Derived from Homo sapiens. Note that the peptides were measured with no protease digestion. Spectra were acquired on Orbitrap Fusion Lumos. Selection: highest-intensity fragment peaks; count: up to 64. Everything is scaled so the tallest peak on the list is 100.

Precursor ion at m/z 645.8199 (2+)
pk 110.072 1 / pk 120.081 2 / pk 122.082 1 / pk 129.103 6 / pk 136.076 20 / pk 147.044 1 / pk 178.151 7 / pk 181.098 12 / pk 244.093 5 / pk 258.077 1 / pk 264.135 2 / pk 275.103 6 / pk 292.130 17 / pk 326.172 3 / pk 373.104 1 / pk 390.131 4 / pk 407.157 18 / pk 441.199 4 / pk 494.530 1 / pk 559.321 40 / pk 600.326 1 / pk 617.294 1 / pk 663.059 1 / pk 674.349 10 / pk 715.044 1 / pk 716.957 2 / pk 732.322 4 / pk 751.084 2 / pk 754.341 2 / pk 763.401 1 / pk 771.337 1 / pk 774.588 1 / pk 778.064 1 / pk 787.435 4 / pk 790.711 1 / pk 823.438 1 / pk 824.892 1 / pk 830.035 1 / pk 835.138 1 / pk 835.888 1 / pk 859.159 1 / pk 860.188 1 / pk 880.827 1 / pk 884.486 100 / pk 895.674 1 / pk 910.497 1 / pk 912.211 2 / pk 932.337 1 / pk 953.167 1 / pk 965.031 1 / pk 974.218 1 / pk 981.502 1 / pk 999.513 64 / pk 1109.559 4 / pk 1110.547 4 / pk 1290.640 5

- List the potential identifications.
  YQDPLDPTRSV 99%

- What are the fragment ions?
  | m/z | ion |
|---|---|
| 136.076 | imm. Y |
| 244.093 | int. QD |
| 264.135 | a2 |
| 275.103 | b2-NH3 |
| 292.130 | b2 |
| 326.172 | int. DPL |
| 390.131 | b3-NH3 |
| 407.157 | b3 |
| 441.199 | int. DPLD |
| 559.321 | y5 |
| 617.294 | b5 |
| 674.349 | y6 |
| 732.322 | b6 |
| 787.435 | y7 |
| 884.486 | y8 |
| 981.502 | y9-H2O |
| 999.513 | y9 |
| 1109.559 | y10-H2O |
| 1110.547 | y10-NH3 |
| 1290.640 | prec |